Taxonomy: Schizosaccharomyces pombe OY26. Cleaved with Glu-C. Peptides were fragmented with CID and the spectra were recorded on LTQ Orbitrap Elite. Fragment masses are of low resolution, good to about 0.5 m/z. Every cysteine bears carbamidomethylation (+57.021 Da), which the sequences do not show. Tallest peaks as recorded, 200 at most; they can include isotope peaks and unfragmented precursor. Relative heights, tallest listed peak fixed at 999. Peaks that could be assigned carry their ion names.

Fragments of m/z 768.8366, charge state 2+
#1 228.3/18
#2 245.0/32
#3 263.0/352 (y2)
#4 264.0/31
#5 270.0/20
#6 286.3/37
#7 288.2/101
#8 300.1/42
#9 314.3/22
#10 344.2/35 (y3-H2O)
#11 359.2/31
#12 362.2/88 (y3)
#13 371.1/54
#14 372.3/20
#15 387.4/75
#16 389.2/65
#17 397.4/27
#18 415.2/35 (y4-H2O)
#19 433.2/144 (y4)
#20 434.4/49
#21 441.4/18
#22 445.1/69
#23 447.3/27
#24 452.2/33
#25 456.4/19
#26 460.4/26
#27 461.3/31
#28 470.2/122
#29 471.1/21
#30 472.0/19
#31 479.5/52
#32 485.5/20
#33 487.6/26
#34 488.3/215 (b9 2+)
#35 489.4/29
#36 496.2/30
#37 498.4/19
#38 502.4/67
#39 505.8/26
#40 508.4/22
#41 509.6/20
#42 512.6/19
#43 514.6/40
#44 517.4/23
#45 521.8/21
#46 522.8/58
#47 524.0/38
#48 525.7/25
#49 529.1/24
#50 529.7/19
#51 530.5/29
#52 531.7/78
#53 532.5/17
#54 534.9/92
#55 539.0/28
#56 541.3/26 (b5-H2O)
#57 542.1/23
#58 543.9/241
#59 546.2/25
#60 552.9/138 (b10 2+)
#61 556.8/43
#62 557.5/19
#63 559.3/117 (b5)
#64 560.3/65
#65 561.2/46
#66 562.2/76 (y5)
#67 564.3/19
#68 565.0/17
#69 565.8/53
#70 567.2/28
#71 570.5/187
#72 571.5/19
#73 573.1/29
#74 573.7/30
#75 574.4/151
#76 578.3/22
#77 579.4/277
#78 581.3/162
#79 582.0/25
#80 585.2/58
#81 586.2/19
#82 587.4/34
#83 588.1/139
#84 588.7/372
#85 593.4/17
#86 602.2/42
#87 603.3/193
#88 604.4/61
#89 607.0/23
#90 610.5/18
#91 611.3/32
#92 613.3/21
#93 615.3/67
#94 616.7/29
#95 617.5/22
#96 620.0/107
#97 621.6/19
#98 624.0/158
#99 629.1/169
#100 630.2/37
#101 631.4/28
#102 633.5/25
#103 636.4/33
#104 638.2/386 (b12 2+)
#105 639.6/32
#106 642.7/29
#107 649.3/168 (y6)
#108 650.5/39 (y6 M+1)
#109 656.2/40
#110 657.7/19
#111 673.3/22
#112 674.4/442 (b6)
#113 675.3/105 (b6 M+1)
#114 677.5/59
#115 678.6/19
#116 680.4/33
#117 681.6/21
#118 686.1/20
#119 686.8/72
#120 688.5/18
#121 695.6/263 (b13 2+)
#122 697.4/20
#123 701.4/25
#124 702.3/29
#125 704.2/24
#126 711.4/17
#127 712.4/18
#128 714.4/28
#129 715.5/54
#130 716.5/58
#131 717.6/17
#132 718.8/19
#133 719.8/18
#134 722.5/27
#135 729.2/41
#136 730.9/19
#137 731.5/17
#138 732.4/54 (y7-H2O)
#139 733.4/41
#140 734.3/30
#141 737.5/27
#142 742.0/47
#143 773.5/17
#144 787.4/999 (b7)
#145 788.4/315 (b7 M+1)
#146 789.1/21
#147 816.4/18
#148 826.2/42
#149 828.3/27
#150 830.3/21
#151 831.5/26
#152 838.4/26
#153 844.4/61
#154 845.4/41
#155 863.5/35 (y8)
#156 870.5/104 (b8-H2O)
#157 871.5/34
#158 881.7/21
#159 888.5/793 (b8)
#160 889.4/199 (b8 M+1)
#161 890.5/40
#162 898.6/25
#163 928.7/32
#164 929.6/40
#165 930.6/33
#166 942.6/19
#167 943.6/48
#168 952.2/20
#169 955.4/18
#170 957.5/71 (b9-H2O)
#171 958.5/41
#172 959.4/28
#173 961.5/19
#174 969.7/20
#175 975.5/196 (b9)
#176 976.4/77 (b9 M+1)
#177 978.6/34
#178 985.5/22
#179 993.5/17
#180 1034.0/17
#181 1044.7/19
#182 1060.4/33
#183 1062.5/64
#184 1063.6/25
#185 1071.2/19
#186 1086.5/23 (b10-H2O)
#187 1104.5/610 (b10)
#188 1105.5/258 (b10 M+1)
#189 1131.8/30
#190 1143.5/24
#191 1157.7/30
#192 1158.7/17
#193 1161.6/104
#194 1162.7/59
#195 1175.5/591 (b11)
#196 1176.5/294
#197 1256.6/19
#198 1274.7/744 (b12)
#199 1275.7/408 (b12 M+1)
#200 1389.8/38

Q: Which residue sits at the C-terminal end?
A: Glutamate, symbol E.

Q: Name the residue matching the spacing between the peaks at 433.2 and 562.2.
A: Observed difference: 129.0. Matching residue: glutamate (E). Residue mass: 129.0.

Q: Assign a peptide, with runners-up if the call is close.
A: ARDSEDITSEAVDE
How sure: very high

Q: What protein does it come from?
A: Actin-depolymerizing factor gmf1 (gmf1, O13808), residues 125 to 138.

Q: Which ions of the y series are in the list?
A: y2, y3, y4, y5, y6 and y8.

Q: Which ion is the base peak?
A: m/z 787.4 corresponds to b7, i.e. the first 7 residues (ARDSEDI), charge 1+.

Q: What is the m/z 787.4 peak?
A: The identity of the m/z 787.4 peak is b7: the first 7 residues (ARDSEDI), charge 1+.